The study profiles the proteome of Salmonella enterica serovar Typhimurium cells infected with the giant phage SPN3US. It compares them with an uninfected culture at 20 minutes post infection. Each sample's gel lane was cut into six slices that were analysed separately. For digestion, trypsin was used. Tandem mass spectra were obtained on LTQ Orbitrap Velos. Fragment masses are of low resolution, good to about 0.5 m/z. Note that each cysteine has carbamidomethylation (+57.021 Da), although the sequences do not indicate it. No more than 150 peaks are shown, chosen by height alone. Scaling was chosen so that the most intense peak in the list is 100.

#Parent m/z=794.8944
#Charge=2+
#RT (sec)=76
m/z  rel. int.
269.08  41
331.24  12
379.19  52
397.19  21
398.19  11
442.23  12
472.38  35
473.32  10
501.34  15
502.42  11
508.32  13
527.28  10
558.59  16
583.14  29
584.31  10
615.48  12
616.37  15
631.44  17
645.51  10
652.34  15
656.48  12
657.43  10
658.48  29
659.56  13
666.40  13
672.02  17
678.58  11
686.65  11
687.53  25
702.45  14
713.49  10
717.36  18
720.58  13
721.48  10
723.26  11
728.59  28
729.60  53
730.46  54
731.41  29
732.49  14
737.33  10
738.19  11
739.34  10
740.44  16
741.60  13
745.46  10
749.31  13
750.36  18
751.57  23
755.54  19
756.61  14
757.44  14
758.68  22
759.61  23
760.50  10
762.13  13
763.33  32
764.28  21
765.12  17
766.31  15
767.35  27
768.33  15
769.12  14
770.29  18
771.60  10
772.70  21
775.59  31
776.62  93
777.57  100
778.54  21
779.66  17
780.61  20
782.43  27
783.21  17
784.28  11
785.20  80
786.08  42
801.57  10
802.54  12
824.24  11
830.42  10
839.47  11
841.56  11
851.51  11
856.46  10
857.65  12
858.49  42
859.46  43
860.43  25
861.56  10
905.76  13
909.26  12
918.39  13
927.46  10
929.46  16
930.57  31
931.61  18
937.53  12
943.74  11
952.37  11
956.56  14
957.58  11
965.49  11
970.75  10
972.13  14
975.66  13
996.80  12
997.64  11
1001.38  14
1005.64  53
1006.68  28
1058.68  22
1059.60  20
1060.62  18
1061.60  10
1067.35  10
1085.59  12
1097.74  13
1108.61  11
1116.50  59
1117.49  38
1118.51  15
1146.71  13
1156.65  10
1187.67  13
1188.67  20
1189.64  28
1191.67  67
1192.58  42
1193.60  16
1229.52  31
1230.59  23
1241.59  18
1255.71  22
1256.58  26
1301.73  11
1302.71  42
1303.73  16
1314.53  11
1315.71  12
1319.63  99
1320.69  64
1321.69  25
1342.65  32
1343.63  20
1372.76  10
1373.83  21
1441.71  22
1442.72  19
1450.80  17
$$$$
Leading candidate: HMQWFEAADLIVK via the M+1 peak
Assignment confidence: 90%
Intensity explained: 38%
Cleavages seen: 12 of 12
Neutral mass: 1587.774 Da (M+1 peak)
Labelled peaks:
269.08: b2
379.19: b3-H2O
397.19: b3
472.38: y4
473.32: y4 13C
658.48: y6
659.56: y6 13C
729.60: y7
730.46: b5
731.41: b5 13C
785.20: precursor-H2O(2+)
858.49: y8
859.46: b6
860.43: b6 13C
930.57: b7
931.61: b7 13C
1001.38: b8
1005.64: y9
1006.68: y9 13C
1116.50: b9
1117.49: b9 13C
1191.67: y10
1192.58: y10 13C
1229.52: b10
1230.59: b10 13C
1301.73: y11-H2O
1319.63: y11
1320.69: y11 13C
1342.65: b11
1343.63: b11 13C
1441.71: b12
1442.72: b12 13C
1450.80: y12